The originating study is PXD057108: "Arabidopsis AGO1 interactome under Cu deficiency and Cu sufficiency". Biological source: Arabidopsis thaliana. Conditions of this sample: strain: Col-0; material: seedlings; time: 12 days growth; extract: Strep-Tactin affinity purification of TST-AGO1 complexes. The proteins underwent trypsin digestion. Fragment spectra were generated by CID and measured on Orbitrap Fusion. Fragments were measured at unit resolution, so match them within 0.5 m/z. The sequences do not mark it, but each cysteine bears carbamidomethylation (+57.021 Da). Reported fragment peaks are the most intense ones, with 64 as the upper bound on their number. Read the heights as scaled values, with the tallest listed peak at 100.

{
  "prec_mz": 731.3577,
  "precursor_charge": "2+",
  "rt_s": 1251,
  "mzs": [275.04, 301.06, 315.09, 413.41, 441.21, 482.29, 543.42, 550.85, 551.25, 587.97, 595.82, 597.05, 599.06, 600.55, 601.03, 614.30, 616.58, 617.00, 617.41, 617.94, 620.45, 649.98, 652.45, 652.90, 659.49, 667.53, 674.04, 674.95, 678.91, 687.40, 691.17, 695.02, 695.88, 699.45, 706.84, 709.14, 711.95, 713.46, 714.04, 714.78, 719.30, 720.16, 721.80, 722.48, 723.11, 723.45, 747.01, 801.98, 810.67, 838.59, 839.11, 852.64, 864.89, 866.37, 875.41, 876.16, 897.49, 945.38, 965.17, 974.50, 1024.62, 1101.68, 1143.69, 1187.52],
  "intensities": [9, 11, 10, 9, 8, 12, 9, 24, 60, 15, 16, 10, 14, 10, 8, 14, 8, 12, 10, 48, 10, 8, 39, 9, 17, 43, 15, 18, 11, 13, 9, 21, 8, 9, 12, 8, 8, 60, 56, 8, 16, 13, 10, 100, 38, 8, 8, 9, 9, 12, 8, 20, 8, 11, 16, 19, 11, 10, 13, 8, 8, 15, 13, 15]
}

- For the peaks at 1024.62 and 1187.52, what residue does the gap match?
  The two peaks differ by 162.90; this matches tyrosine (Y), residue mass 163.06.

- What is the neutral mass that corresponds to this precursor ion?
  From (m/z − 1.00728) × 2 we get 1460.701 Da.

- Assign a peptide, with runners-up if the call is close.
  {"ASCYKEVGEYKK": "firm, 99%"}

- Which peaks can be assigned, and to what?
  301.06 b3-H2O | 482.29 b4 | 652.45 y10++ | 722.48 parent-H2O++ | 838.59 b7 | 852.64 y7 | 1024.62 b9 | 1143.69 y9 | 1187.52 b10

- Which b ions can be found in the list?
  b4, b7, b9 and b10.

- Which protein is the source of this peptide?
  Tetratricopeptide repeat (TPR)-like superfamily protein (At3g16760, A0A654F7W2), residues 400 to 411; number of other genes with the same peptide: 4.

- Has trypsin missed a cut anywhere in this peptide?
  Missed after K5 and K11; count 2.